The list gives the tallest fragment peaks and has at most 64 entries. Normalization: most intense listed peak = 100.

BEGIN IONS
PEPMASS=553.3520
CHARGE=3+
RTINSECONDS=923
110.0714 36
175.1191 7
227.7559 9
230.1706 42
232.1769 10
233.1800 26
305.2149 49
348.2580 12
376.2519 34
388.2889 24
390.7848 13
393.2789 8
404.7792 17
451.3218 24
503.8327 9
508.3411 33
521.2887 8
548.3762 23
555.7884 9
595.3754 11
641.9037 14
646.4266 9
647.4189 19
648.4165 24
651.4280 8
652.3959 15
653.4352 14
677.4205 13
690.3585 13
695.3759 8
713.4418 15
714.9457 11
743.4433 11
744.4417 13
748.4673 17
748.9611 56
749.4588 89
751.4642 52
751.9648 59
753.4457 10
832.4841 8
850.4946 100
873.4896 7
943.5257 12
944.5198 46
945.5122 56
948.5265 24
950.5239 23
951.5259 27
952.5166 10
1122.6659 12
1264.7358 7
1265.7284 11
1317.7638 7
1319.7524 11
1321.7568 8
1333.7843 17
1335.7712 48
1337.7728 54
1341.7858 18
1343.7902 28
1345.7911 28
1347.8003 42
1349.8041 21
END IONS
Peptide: (+304.21)-AK(+304.21)PTGSGK(+304.21)
Probability: 0.99
Next best: nothing close
PTMs: a TMTpro tag on the N-terminus, a TMTpro tag on K2 and a TMTpro tag on K8 | Formula: C55[13C]21H131N13[15N]6O20 | Error: -0.2 ppm | Cleavages seen: 7 of 7 | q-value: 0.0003 | Protein: Ribosomal oxygenase 2 (RIOX2, Q8IUF8) | Residues: 5-12 | Stretches of unproven order: none
Annotated peaks:
  305.2149 cleaved tag
  348.2580 a1
  376.2519 b1
  404.7792 b2^2
  451.3218 y1
  503.8327 b4^2
  508.3411 y2
  595.3754 y3
  641.9037 y7^2
  652.3959 y4
  753.4457 y5
  832.4841 y6-18
  850.4946 y6

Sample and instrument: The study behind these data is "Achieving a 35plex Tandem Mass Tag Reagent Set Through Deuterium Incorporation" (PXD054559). Species sampled: Homo sapiens. Sample details: material: cells. Digested with trypsin. Fragmentation | HCD.